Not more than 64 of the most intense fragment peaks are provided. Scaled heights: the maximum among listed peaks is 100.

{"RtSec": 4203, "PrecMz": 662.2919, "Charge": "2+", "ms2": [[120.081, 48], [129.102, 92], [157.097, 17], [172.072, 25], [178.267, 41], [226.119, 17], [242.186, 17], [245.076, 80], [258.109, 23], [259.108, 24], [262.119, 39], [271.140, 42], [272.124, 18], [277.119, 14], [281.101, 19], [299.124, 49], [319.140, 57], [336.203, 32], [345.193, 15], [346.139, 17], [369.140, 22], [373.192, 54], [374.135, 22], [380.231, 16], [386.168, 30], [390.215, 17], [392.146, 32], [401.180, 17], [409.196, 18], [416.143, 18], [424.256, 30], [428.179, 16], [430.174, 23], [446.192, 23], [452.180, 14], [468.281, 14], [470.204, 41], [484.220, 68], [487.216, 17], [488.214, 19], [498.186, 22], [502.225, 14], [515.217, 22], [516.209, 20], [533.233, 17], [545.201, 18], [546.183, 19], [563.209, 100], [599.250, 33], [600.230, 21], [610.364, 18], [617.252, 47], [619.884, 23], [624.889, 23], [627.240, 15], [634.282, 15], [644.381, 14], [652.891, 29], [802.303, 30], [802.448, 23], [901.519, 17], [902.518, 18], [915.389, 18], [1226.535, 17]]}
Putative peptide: PSDQGDMALKMM
Est. probability: 90%
Chemical formula: C53H90N14O19S3
Calculated mass: 1322.5669 Da
Bond coverage: 6 of 11
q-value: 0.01
From protein: Retinoid-inducible serine carboxypeptidase (SCPEP1, Q9HB40)
Residues: 434-445
Precursor neutral mass: 1322.569 Da
Order taken from the database: S2-Q4, G5-D6, M7-A8
Annotated peaks:
| m/z | ion |
|---|---|
| 281.101 | y2 |
| 409.196 | y3 |
| 1226.535 | y11 |
| 428.179 | b4 |
| 600.230 | b6 |
| 802.303 | b8 |
| 915.389 | b9 |
| 157.097 | a2 |
| 272.124 | a3 |

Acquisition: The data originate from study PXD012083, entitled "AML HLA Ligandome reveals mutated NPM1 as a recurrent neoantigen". Derived from Homo sapiens. Cell lysis, HLA class I capture with W6/32 or HLA-DR capture with L243 on Protein A Sepharose, acetic acid elution, MWCO filtration, C18 StageTip desalting; nanoLC-MS/MS on in-house C18 columns, Orbitrap Elite (patients) or Fusion Lumos (cell lines). Sample conditions: clinical group: acute myeloid leukemia; extract: HLA-bound peptides (immunoprecipitation). No protease was used to prepare these peptides. Fragmentation used: HCD.